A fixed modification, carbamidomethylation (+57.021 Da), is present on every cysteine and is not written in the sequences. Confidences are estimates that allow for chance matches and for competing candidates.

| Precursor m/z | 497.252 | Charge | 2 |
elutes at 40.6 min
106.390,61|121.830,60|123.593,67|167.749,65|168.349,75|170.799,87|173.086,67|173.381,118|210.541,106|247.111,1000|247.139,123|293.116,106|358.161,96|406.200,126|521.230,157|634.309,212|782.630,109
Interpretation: IYEVEIPM, probability 70%
Neutral mass: 992.489 Da
Ion assignments:
  247.111 y2
  406.200 b3
  634.309 b5
  358.161 internal-EVE

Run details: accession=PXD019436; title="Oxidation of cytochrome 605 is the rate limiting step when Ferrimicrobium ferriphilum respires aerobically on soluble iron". The sample is from Ferrimicrobium acidiphilum DSM 19497. Conditions of this sample: strain: DSM 19497; material: cells. Proteolysis: trypsin. Data were collected with HCD fragmentation on Orbitrap Fusion.